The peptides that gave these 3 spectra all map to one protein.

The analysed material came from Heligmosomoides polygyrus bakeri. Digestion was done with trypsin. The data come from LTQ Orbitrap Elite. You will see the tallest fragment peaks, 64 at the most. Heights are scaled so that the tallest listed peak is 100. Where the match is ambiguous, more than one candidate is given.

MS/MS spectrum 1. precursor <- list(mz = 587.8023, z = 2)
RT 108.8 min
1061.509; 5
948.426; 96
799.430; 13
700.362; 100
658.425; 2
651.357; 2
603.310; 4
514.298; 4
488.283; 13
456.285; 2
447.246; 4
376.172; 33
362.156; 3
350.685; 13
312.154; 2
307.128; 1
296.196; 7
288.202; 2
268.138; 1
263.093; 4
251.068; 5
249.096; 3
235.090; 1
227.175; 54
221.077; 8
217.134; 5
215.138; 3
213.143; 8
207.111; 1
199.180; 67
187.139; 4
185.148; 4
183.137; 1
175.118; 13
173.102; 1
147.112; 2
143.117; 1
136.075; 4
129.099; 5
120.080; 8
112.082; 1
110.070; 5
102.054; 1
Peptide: LIC[+45.9877]VPDVVDR, probability 0.99
What each peak is: {"175.118": "y1", "199.180": "a2", "227.175": "b2", "312.154": "VPD internal", "350.685": "y6^2+", "362.156": "IC[+45.9877]V internal", "376.172": "b3", "488.283": "y4", "603.310": "y5", "700.362": "y6", "799.430": "y7", "948.426": "y8", "1061.509": "y9"}

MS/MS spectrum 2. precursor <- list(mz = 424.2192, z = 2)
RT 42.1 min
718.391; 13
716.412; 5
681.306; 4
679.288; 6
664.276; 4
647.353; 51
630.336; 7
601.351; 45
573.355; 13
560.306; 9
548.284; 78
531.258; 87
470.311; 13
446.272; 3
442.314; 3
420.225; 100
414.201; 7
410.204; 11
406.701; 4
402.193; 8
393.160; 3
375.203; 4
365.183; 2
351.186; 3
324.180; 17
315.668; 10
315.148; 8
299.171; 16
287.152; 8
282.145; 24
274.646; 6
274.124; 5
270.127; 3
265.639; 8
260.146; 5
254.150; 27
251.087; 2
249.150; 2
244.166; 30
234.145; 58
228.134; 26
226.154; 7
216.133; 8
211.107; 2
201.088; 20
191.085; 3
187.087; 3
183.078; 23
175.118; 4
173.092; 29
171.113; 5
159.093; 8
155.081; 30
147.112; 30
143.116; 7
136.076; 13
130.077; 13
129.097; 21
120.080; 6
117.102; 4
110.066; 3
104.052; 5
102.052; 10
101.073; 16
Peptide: EAVQWSK, probability 0.99
What each peak is: {"101.073": "Imm-Q", "147.112": "y1", "159.093": "Imm-W", "171.113": "AV internal", "173.092": "a2", "183.078": "b2-H2O", "201.088": "b2", "216.133": "y2-H2O", "228.134": "VQ internal", "234.145": "y2", "265.639": "y4-H2O^2+", "274.646": "y4^2+", "282.145": "b3-H2O", "287.152": "QW-CO internal", "299.171": "AVQ internal", "315.148": "QW internal", "315.668": "y5-NH3^2+", "324.180": "y5^2+", "351.186": "y6-NH3^2+", "410.204": "b4-H2O", "420.225": "y3", "531.258": "y4-NH3", "548.284": "y4", "647.353": "y5", "718.391": "y6"}

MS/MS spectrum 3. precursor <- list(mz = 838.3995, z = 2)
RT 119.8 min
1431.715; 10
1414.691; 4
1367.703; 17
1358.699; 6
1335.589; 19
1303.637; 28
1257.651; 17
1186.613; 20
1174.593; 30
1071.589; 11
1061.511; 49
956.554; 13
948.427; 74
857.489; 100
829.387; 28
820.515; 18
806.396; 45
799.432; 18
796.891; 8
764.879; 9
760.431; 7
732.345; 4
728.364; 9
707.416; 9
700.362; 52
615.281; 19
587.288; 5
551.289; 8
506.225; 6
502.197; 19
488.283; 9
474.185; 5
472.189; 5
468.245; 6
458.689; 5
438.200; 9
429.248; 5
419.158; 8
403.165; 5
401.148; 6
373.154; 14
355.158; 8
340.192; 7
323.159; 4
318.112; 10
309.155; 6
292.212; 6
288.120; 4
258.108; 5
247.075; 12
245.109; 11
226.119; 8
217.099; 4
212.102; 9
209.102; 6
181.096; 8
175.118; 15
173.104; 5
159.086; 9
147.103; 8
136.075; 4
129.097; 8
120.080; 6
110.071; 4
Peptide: M[+15.9949]PQELIC[+45.9877]VPDVVDR, probability 0.95
What each peak is: {"175.118": "y1", "181.096": "b2-CH4SO", "217.099": "a2", "226.119": "PQ internal", "258.108": "QE internal", "309.155": "b3-CH4SO", "373.154": "b3", "438.200": "b4-CH4SO", "468.245": "PQEL internal", "488.283": "y4", "502.197": "b4", "587.288": "a5", "615.281": "b5", "700.362": "y6", "728.364": "b6", "764.879": "y13^2+", "799.432": "y7", "806.396": "precursor-CH4SO^2+", "829.387": "precursor-H2O^2+", "948.427": "y8", "1061.511": "y9", "1174.593": "y10", "1303.637": "y11"}

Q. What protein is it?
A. Apyrase-3 (apy-3, G4WZX9).

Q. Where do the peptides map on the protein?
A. MPQELICVPDVVDR (26-39), LICVPDVVDR (30-39), EAVQWSK (222-228).

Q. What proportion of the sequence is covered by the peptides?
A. Sequence coverage is 6% (21 of 343 residues).